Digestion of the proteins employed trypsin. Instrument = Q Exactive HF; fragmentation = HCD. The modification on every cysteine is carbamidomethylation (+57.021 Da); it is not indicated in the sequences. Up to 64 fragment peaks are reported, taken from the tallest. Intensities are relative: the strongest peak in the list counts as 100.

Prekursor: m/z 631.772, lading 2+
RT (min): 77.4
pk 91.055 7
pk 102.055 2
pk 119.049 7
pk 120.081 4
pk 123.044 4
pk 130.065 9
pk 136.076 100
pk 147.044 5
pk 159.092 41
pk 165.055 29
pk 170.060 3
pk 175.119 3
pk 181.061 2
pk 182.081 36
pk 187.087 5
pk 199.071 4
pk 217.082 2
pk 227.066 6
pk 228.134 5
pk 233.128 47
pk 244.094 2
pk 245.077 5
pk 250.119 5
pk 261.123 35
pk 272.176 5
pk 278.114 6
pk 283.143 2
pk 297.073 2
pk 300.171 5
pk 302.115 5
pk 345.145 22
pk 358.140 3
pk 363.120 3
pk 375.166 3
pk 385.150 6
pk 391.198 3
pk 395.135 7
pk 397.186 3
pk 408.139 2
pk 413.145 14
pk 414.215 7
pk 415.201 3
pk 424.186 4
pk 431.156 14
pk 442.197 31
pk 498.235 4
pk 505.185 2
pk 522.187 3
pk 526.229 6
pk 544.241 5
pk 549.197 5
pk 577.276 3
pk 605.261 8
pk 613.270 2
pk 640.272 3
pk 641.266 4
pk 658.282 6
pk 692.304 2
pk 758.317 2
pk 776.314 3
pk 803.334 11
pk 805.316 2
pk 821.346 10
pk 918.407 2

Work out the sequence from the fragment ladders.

From precursor m/z 631.772 and charge 2+, the neutral mass comes to 1261.529 Da.

The y series is read from the C-terminus and starts from water plus a proton (19.018):
y1 182.081: +163.063 = Y
y2 345.145: +163.064 = Y
y3 442.197: +97.052 = P
y4 605.261: +163.064 = Y
Subtract the last y ion from the whole peptide (MH+): 657.28 = a gap (residues unknown)

b ions read from the N-terminal end; the starting point is a proton (1.007):
b2 245.077: +244.070 = tentatively D + E, or M(+15.99) + P, order unknown
b3 431.156: +186.079 = W
b4 544.241: +113.085 = L/I
b5 658.282: +114.041 = N
b6 821.346: +163.064 = Y
b7 918.407: +97.061 = P
Gap between the last b ion and the whole peptide (MH+, less water): 326.12 = possibly Y + Y

Result: [244.070]WLNYPYY, incomplete where a mass is shown. L stands for leucine or isoleucine, which have the same mass.

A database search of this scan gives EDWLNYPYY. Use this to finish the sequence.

Gap 244.070 -> ED (244.070)
Calculated mass 1261.529 Da; observed 1261.529 Da.

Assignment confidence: near certain, 99%
Annotated peaks: {"y(1)": 182.081, "y(2)": 345.145, "y(3)": 442.197, "y(4)": 605.261, "b(2)": 245.077, "b(3)": 431.156, "b(4)": 544.241, "b(5)": 658.282, "b(6)": 821.346, "b(7)": 918.407, "y(3)-18": 424.186, "b(2)-18": 227.066, "b(3)-18": 413.145, "b(4)-18": 526.229, "b(5)-18": 640.272, "b(6)-18": 803.334, "a(1)": 102.055, "a(2)": 217.082, "internal LN": 228.134, "internal YP-28": 233.128, "internal NY-28": 250.119, "internal YP": 261.123, "internal WL-28": 272.176, "internal NY": 278.114, "internal WL": 300.171, "internal DW": 302.115, "internal NYP": 375.166, "internal LNY": 391.198, "internal WLN": 414.215, "internal DWL": 415.201, "internal WLNY": 577.276, "Imm-Y": 136.076, "Imm-W": 159.092}